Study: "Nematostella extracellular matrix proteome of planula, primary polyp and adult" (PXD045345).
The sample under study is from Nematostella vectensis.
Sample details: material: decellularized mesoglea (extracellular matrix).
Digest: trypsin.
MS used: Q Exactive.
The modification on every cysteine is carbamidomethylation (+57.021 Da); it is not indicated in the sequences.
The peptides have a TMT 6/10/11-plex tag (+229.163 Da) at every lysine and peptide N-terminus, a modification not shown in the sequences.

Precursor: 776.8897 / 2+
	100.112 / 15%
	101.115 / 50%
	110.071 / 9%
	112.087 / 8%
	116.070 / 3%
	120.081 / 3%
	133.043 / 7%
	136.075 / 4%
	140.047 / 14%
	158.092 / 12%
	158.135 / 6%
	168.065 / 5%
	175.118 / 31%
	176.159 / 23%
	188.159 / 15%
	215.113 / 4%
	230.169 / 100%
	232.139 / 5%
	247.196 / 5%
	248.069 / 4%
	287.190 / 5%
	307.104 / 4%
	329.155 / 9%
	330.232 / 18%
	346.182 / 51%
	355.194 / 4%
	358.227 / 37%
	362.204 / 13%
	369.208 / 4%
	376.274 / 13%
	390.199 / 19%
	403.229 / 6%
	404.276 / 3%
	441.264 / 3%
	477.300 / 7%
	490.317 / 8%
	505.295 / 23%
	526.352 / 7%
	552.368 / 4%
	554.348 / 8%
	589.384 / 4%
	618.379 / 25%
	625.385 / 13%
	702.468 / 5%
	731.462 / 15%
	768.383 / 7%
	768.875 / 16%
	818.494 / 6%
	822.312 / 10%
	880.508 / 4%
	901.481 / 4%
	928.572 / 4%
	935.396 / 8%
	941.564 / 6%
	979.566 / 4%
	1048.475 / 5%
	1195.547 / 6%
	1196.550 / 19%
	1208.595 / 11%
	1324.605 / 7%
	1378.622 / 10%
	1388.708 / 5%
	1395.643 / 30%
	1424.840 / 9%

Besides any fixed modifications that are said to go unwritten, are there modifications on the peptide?
None.

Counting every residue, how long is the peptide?
Length: 11 residues.

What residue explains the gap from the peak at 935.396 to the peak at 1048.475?
Measured gap 113.079 versus residue mass 113.084: a match to leucine or isoleucine (L/I).

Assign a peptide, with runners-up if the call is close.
{"QFLLSCNDNGR": "very high"}

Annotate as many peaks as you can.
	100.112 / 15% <n/a>
	101.115 / 50% <n/a>
	110.071 / 9% <n/a>
	112.087 / 8% <immonium R-NH3>
	116.070 / 3% <n/a>
	120.081 / 3% <immonium F>
	133.043 / 7% <immonium C(cam)>
	136.075 / 4% <n/a>
	140.047 / 14% <n/a>
	158.092 / 12% <y1-NH3>
	158.135 / 6% <n/a>
	168.065 / 5% <n/a>
	175.118 / 31% <y1>
	176.159 / 23% <n/a>
	188.159 / 15% <n/a>
	215.113 / 4% <y2-NH3>
	230.169 / 100% <cleaved tag>
	232.139 / 5% <y2>
	247.196 / 5% <n/a>
	248.069 / 4% <n/a>
	287.190 / 5% <n/a>
	307.104 / 4% <n/a>
	329.155 / 9% <y3-NH3>
	330.232 / 18% <a1>
	346.182 / 51% <y3>
	355.194 / 4% <n/a>
	358.227 / 37% <b1>
	362.204 / 13% <n/a>
	369.208 / 4% <n/a>
	376.274 / 13% <n/a>
	390.199 / 19% <n/a>
	403.229 / 6% <n/a>
	404.276 / 3% <n/a>
	441.264 / 3% <n/a>
	477.300 / 7% <a2>
	490.317 / 8% <n/a>
	505.295 / 23% <b2>
	526.352 / 7% <n/a>
	552.368 / 4% <n/a>
	554.348 / 8% <n/a>
	589.384 / 4% <n/a>
	618.379 / 25% <b3>
	625.385 / 13% <n/a>
	702.468 / 5% <n/a>
	731.462 / 15% <b4>
	768.383 / 7% <n/a>
	768.875 / 16% <n/a>
	818.494 / 6% <b5>
	822.312 / 10% <y7>
	880.508 / 4% <n/a>
	901.481 / 4% <n/a>
	928.572 / 4% <n/a>
	935.396 / 8% <y8>
	941.564 / 6% <n/a>
	979.566 / 4% <n/a>
	1048.475 / 5% <y9>
	1195.547 / 6% <y10>
	1196.550 / 19% <n/a>
	1208.595 / 11% <n/a>
	1324.605 / 7% <n/a>
	1378.622 / 10% <n/a>
	1388.708 / 5% <n/a>
	1395.643 / 30% <n/a>
	1424.840 / 9% <n/a>

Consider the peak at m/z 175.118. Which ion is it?
The peak at m/z 175.118 belongs to y1, i.e. the last residue (R), charge 1+.